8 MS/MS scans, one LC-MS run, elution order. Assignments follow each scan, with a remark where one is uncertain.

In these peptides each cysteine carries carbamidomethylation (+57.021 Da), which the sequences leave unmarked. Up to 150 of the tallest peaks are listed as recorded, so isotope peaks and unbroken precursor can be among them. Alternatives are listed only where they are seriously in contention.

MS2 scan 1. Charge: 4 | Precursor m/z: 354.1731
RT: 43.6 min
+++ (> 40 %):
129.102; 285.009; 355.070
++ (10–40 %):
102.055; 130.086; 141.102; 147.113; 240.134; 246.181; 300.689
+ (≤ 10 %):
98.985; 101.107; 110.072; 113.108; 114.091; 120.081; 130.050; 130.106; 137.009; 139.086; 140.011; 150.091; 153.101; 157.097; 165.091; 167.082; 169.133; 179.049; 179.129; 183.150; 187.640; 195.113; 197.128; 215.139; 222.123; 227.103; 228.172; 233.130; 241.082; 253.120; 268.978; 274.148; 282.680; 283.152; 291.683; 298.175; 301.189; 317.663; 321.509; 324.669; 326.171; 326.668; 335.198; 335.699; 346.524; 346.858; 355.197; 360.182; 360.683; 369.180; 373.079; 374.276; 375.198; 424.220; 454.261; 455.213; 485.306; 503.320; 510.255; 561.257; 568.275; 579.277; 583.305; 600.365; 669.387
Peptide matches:
  M(ox)LEEKS(ph)PEKVK | confident
Ion assignments:
| m/z | ion |
|---|---|
| 129.102 | y1-H2O |
| 147.113 | y1 |
| 300.689 | y5^2 |
| 130.086 | y1-NH3 |
| 246.181 | y2 |
| 102.055 | immonium E |
| 335.198 | y6-H3PO4^2 |
| 326.171 | b3-CH4SO |
| 374.276 | y3 |
| 485.306 | y4-H2O |
| 503.320 | y4 |
| 669.387 | y6-H3PO4 |
| 583.305 | b5-CH4SO |
| 301.189 | y5^2 13C |
| 455.213 | b4-CH4SO |
| 568.275 | y9-H2O^2 |
| 233.130 | a2 |
| 291.683 | y5-H2O^2 |
| 355.197 | PEK internal |
| 335.699 | y6-H3PO4^2 13C |
| 130.106 | y1-H2O 13C |
| 187.640 | y3^2 |
| 179.129 | y3-NH3^2 |
| 228.172 | y2-H2O |
| 101.107 | immonium K |
| 197.128 | b2-CH4SO |

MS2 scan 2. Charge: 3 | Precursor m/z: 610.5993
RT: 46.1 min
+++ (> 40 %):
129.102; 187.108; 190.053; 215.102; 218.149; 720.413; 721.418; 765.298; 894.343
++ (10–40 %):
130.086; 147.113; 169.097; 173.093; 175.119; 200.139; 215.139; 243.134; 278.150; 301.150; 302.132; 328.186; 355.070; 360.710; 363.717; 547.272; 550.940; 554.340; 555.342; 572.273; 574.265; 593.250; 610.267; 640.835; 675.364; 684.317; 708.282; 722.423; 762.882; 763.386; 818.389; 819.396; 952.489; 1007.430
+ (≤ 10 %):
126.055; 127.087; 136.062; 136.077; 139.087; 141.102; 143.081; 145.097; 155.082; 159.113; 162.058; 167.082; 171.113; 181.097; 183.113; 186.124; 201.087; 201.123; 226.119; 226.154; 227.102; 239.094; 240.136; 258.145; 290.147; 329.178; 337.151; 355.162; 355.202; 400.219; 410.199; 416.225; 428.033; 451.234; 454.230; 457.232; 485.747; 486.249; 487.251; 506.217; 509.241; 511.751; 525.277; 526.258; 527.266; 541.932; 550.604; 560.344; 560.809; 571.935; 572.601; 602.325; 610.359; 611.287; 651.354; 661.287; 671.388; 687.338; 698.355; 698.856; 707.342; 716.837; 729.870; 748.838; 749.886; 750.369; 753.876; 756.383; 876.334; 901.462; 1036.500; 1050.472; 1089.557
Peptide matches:
  (ac)-M(ox)EDKVTS(ph)PEKAEEAK | fairly confident
Ion assignments:
| m/z | ion |
|---|---|
| 129.102 | y1-H2O |
| 190.053 | b1 |
| 218.149 | y2 |
| 147.113 | y1 |
| 130.086 | y1-NH3 |
| 200.139 | y2-H2O |
| 547.272 | y5 |
| 675.364 | y6 |
| 201.123 | y2-NH3 |
| 901.462 | y8 |
| 451.234 | y8^2 |
| 329.178 | y3-H2O |
| 661.287 | b5 |
| 485.747 | y9-H3PO4^2 |
| 162.058 | a1 |

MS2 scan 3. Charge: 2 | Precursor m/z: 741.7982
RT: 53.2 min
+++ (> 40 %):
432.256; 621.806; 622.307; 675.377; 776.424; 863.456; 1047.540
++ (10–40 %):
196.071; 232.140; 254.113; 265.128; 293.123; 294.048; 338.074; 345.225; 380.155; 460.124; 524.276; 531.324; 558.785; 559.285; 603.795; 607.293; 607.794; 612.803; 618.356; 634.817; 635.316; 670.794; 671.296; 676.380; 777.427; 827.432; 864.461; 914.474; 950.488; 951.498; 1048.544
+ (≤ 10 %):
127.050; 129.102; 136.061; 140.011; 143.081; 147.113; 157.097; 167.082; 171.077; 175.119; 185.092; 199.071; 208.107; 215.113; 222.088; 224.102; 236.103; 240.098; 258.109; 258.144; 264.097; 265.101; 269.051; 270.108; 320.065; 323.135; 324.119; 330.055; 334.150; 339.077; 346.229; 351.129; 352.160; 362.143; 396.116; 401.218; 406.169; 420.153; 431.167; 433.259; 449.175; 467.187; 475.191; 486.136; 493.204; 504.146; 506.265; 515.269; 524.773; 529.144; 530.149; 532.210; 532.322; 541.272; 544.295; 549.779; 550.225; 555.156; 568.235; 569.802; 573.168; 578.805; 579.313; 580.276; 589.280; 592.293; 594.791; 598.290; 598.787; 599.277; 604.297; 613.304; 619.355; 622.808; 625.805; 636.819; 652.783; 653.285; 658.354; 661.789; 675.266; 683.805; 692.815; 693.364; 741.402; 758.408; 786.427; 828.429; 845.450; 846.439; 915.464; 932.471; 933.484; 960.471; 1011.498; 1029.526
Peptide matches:
  TS(ph)S(ph)PSSTGSVSLGR | leaning
  T(ph)SS(ph)PSSTGSVSLGR | doubtful
Localization is not certain.
Ion assignments (first sequence):
| m/z | ion |
|---|---|
| 675.377 | y7 |
| 776.424 | y8 |
| 863.456 | y9 |
| 432.256 | y4 |
| 1047.540 | y11 |
| 558.785 | y12-H3PO4^2 |
| 950.488 | y10 |
| 232.140 | y2 |
| 559.285 | y12-H3PO4^2 13C |
| 676.380 | y7 13C |
| 777.427 | y8 13C |
| 618.356 | y6 |
| 864.461 | y9 13C |
| 1048.544 | y11 13C |
| 524.276 | y11^2 |
| 531.324 | y5 |
| 338.074 | b3-H3PO4 |
| 345.225 | y3 |
| 951.498 | y10 13C |
| 175.119 | y1 |
| 845.450 | y9-H2O |
| 658.354 | y7-NH3 |
| 171.077 | b2-H3PO4 |
| 433.259 | y4 13C |
| 619.355 | y6 13C |
| 932.471 | y10-H2O |
| 524.773 | y11^2 13C |
| 1029.526 | y11-H2O |
| 167.082 | PS-H2O internal |
| 185.092 | PS internal |
| 758.408 | y8-H2O |
| 692.815 | prec-H3PO4^2 |
| 515.269 | y11-H2O^2 |
| 269.051 | b2 |
| 532.322 | y5 13C |
| 157.097 | PS-CO internal |
| 339.077 | b3-H3PO4 13C |
| 346.229 | y3 13C |
| 215.113 | y2-NH3 |
| 258.144 | SLG internal |

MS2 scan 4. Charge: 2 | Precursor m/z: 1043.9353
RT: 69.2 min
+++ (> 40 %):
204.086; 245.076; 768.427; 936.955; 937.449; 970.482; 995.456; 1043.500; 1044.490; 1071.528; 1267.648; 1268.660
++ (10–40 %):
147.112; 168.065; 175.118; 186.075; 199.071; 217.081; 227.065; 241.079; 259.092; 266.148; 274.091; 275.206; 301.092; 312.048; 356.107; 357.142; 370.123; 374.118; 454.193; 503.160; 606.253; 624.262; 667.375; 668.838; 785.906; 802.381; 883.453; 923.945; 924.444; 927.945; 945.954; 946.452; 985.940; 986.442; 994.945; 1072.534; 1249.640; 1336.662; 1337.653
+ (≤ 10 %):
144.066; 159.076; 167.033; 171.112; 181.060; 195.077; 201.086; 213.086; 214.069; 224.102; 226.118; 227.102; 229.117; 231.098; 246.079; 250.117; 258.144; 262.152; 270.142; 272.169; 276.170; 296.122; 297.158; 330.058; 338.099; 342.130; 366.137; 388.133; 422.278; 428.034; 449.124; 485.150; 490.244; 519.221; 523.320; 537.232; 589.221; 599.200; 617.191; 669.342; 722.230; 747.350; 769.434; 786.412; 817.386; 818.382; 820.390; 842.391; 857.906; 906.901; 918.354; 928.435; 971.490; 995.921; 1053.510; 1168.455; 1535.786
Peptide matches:
  SAES(ph)PTS(ph)PVTSDTGSTFKK | fairly confident
  S(ph)AESPTS(ph)PVTSDTGSTFKK | doubtful
Localization is not certain.
Ion assignments (first sequence):
| m/z | ion |
|---|---|
| 1267.648 | y12 |
| 1071.528 | y10 |
| 1268.660 | y12 13C |
| 768.427 | y7 |
| 970.482 | y9 |
| 1072.534 | y10 13C |
| 994.945 | prec-H3PO4^2 |
| 1336.662 | y13-H3PO4 |
| 668.838 | y13-H3PO4^2 |
| 275.206 | y2 |
| 147.112 | y1 |
| 667.375 | y6 |
| 357.142 | b4-H3PO4 |
| 454.193 | b5-H3PO4 |
| 1249.640 | y12-H2O |
| 883.453 | y8 |
| 722.230 | b7-H3PO4 |
| 971.490 | y9 13C |
| 159.076 | b2 |
| 422.278 | y3 |
| 769.434 | y7 13C |
| 1053.510 | y10-H2O |
| 918.354 | b9-H3PO4 |
| 523.320 | y4 |
| 669.342 | y13-H3PO4^2 13C |

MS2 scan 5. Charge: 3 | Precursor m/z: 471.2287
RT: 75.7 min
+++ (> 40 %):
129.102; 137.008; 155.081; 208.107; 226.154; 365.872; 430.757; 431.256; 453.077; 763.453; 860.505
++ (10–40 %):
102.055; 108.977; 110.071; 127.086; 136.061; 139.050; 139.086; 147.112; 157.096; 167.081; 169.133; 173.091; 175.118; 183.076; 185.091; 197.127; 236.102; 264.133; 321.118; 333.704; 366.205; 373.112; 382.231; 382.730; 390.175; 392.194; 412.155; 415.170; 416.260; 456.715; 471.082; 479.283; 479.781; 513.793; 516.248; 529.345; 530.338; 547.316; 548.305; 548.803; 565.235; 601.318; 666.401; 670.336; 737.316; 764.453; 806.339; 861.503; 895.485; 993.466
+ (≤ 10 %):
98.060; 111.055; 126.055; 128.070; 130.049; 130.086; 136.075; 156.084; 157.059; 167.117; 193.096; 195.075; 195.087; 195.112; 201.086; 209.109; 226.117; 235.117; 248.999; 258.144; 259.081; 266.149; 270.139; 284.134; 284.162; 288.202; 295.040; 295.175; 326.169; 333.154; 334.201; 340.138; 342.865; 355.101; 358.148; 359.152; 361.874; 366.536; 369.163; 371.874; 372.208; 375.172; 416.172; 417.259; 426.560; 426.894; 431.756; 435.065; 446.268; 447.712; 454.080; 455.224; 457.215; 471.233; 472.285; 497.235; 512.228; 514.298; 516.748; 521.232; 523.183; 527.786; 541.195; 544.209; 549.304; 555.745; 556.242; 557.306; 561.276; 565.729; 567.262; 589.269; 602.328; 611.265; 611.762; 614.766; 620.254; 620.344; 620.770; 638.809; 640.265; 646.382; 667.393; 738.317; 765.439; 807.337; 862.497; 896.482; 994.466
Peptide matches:
  EASS(ph)PPPHIQLR | fairly confident
Ion assignments:
| m/z | ion |
|---|---|
| 430.757 | y7^2 |
| 431.256 | y7^2 13C |
| 763.453 | y6 |
| 860.505 | y7 |
| 110.071 | immonium H |
| 529.345 | y4 |
| 382.231 | y6^2 |
| 183.076 | b2-H2O |
| 102.055 | a1 |
| 479.283 | y8^2 |
| 764.453 | y6 13C |
| 175.118 | y1 |
| 861.503 | y7 13C |
| 333.704 | y5^2 |
| 173.091 | a2 |
| 416.260 | y3 |
| 513.793 | y9-H3PO4^2 |
| 479.781 | y8^2 13C |
| 382.730 | y6^2 13C |
| 666.401 | y5 |
| 431.756 | y7^2 13C2 |
| 514.298 | y9-H3PO4^2 13C |
| 288.202 | y2 |
| 201.086 | b2 |
| 417.259 | y3 13C |
| 557.306 | y10-H3PO4^2 |

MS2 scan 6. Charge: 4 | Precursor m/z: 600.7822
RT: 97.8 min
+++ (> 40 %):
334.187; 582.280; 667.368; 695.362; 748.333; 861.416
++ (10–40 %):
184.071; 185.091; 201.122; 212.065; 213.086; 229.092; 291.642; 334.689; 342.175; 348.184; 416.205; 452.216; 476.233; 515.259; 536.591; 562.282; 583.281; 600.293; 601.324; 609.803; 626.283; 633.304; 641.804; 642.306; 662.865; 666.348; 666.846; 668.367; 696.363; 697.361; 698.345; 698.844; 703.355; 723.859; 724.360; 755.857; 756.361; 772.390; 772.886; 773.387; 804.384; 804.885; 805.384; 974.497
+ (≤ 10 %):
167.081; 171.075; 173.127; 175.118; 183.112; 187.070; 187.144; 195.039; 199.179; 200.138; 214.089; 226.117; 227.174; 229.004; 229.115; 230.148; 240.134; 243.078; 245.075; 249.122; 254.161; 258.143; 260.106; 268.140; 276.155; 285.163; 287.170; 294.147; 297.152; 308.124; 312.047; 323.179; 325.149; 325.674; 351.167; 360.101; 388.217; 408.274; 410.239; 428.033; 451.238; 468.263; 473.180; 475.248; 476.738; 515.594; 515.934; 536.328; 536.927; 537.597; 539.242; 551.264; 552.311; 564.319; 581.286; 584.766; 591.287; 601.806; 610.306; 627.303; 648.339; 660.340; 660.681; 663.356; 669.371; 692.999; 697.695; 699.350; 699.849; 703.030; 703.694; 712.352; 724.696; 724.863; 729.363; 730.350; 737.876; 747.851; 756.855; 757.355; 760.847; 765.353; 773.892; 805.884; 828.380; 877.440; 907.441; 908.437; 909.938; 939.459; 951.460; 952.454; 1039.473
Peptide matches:
  MQRPS(ph)LPDLSRPNTTSSTGM(ox)K | confident
Ion assignments:
| m/z | ion |
|---|---|
| 695.362 | b6-H3PO4 |
| 582.280 | b5-H3PO4 |
| 723.859 | y14-CH4SO^2 |
| 696.363 | b6-H3PO4 13C |
| 698.345 | y13^2 |
| 804.384 | y15^2 |
| 772.390 | y15-CH4SO^2 |
| 772.886 | y15-CH4SO^2 13C |
| 755.857 | y14^2 |
| 724.360 | y14-CH4SO^2 13C |
| 666.348 | y13-CH4SO^2 |
| 626.283 | y6 |
| 416.205 | b3 |
| 804.885 | y15^2 13C |
| 756.361 | y14^2 13C |
| 583.281 | b5-H3PO4 13C |
| 666.846 | y13-CH4SO^2 13C |
| 562.282 | y6-CH4SO |
| 698.844 | y13^2 13C |
| 641.804 | y12^2 |
| 697.361 | b6-H3PO4 13C2 |
| 291.642 | b5-H3PO4^2 |
| 348.184 | b6-H3PO4^2 |
| 609.803 | y12-CH4SO^2 |
| 536.591 | y15^3 |
| 773.387 | y15-CH4SO^2 13C2 |
| 642.306 | y12^2 13C |
| 452.216 | y4 |
| 805.384 | y15^2 13C2 |
| 475.248 | y5-CH4SO |
| 351.167 | y3 |
| 907.441 | b8-H3PO4 |
| 539.242 | y5 |
| 610.306 | y12-CH4SO^2 13C |
| 724.863 | y14-CH4SO^2 13C2 |
| 828.380 | y8 |
| 699.350 | y13^2 13C2 |
| 1039.473 | y10 |
| 908.437 | b8-H3PO4 13C |
| 536.927 | y15^3 13C |
| 260.106 | b2 |
| 388.217 | y4-CH4SO |
| 294.147 | y2 |
| 287.170 | y3-CH4SO |
| 230.148 | y2-CH4SO |
| 773.892 | y15-CH4SO^2 13C3 |
| 805.884 | y15^2 13C3 |
| 737.876 | b13-H3PO4^2 |
| 699.849 | y13^2 13C3 |
| 243.078 | b2-NH3 |

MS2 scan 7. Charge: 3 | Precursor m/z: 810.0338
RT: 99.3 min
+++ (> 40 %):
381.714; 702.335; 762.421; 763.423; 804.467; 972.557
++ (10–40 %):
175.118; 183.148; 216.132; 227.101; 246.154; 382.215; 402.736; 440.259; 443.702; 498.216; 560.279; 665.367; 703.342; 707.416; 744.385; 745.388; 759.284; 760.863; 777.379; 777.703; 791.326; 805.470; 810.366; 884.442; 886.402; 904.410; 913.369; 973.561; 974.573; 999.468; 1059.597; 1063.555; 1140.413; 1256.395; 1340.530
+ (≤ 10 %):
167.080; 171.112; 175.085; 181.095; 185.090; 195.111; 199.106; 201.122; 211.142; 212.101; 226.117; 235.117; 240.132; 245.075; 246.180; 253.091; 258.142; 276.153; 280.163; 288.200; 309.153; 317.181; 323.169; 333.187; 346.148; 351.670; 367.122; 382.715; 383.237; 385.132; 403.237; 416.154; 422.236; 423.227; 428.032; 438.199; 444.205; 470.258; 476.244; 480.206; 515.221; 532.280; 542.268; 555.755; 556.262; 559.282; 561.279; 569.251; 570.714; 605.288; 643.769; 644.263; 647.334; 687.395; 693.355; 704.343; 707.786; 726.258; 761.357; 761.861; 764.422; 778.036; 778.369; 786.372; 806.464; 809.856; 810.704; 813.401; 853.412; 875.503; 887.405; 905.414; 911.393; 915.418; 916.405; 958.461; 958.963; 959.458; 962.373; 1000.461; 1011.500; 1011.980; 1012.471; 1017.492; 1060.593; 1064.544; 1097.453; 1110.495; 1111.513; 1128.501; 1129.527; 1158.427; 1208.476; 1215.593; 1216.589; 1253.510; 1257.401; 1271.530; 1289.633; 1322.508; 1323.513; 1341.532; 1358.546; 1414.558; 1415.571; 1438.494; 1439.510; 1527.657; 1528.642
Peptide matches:
  HDYVEDS(ph)SEGGLSPLPPQPPAR | tentative
  HDYVEDSS(ph)EGGLSPLPPQPPAR | tentative
Localization is not certain.
Ion assignments (first sequence):
| m/z | ion |
|---|---|
| 762.421 | y7 |
| 381.714 | y7^2 |
| 972.557 | y9 |
| 763.423 | y7 13C |
| 973.561 | y9 13C |
| 382.215 | y7^2 13C |
| 440.259 | y4 |
| 665.367 | y6 |
| 175.118 | y1 |
| 759.284 | b6 |
| 1256.395 | b11 |
| 246.154 | y2 |
| 974.573 | y9 13C2 |
| 644.263 | b5 |
| 1438.494 | b13-H2O |
| 323.169 | PPQ internal |
| 1257.401 | b11 13C |
| 333.187 | y6^2 |
| 515.221 | b4 |
| 240.132 | GLS-H2O internal |
| 258.142 | GLS internal |
| 875.503 | y8 |
| 382.715 | y7^2 13C2 |
| 416.154 | b3 |
| 764.422 | y7 13C2 |
| 253.091 | b2 |
| 1158.427 | b11-H3PO4 |
| 1358.546 | b13-H3PO4 |
| 423.227 | y4-NH3 |

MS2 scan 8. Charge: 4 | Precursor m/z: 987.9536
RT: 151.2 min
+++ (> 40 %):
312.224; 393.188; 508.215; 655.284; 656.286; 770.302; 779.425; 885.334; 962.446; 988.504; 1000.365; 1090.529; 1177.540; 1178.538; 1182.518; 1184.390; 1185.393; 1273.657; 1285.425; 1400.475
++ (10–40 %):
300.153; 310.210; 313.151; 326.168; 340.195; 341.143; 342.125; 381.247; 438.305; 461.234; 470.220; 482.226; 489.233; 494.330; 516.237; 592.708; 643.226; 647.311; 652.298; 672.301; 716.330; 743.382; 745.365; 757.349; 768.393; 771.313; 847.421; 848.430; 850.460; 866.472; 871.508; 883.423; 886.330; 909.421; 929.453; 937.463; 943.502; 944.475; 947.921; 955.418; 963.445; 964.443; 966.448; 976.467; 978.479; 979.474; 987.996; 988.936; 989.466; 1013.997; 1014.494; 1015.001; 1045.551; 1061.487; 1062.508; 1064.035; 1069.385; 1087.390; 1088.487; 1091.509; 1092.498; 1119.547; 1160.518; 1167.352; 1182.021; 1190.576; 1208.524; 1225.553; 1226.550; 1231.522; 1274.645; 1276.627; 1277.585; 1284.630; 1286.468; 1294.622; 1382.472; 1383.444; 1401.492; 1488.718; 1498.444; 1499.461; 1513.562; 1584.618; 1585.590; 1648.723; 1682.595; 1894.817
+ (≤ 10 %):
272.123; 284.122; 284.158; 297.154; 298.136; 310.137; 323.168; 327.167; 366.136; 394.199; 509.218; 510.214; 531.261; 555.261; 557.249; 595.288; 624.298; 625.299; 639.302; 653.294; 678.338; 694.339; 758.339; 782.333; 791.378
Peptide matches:
  LVVPNKGYSSLDQSPDEKPLVALDTDS(ph)DDDFDMSR | confident
Ion assignments:
| m/z | ion |
|---|---|
| 655.284 | y5 |
| 393.188 | y3 |
| 508.215 | y4 |
| 885.334 | y7 |
| 1400.475 | y12-H3PO4 |
| 770.302 | y6 |
| 1184.390 | y10-H3PO4 |
| 1185.393 | y10-H3PO4 13C |
| 312.224 | b3 |
| 1000.365 | y8 |
| 656.286 | y5 13C |
| 1273.657 | b12 |
| 1513.562 | y13-H3PO4 |
| 340.195 | PNK internal |
| 470.220 | PDEK internal |
| 1069.385 | y9-H3PO4 |
| 1274.645 | b24-H2O^2 |
| 1383.444 | y11 |
| 643.226 | y11-H3PO4^2 |
| 1167.352 | y9 |
| 342.125 | PDE internal |
| 310.210 | PLV internal |
| 1682.595 | y14 |
| 1225.553 | y22-H3PO4^2 |
| 1498.444 | y12 |
| 592.708 | y10-H3PO4^2 |
| 1182.021 | y21-H3PO4^2 |
| 1045.551 | b10 |
| 1584.618 | y14-H3PO4 |
| 647.311 | PNKGYS internal |
| 300.153 | ALD internal |
| 381.247 | PLVA internal |
| 438.305 | KPLV internal |
| 886.330 | y7 13C |
| 871.508 | b8 |
| 313.151 | QSP internal |
| 494.330 | PLVAL internal |
| 509.218 | y4 13C |

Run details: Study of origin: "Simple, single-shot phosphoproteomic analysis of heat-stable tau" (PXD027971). Species listed for the study: Macaca mulatta and Rattus norvegicus. Sample conditions: material: dorsolateral prefrontal cortex; time: 15.5 years of age; age group: young; extract: heat-stable fraction, TiO2 phosphopeptide enrichment. Protease: trypsin. The mass spectrometer used for acquisition was Q Exactive.